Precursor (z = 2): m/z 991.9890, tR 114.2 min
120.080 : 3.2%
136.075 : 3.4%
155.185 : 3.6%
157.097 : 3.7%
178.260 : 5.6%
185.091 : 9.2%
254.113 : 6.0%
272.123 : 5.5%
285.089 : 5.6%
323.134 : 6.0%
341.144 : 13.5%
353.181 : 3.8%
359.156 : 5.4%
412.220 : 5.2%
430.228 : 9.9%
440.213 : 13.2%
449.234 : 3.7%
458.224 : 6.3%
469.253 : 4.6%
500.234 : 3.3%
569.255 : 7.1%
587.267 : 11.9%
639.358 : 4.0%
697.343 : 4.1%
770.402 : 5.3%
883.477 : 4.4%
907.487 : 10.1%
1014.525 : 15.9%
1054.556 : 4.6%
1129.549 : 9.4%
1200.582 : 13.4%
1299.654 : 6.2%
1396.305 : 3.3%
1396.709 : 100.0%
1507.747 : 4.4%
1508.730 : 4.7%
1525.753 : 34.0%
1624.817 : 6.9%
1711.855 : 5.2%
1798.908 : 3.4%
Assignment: SPSSVEPVADMLMGLFFR [99%]
Modified residues: none
Monoisotopic mass: 1981.9642 Da
Precursor mass error: -0.4 ppm
Intensity explained: 84%
Fragment annotation:
- 1396.71: y12
- 1525.75: y13
- 1014.53: y8
- 341.14: b4-H2O
- 1200.58: y10
- 440.21: b5-H2O
- 587.27: b6
- 430.23: a5
- 1129.55: y9
- 185.09: b2
- 569.26: b6-H2O
- 1624.82: y14
- 458.22: b5
- 1299.65: y11
- 254.11: b3-H2O
- 272.12: b3
- 359.16: b4
- 770.40: y6
- 1711.86: y15
- 1508.73: y13-NH3
- 469.25: y3
- 883.48: y7
- 1507.75: y13-H2O
- 639.36: y5
- 157.10: a2
- 500.23: int(PSSVE)
- 120.08: imm. F

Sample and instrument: Experimental condition: organism: Saccharomyces cerevisiae. Cleaved with trypsin. Fragment ions were generated by HCD.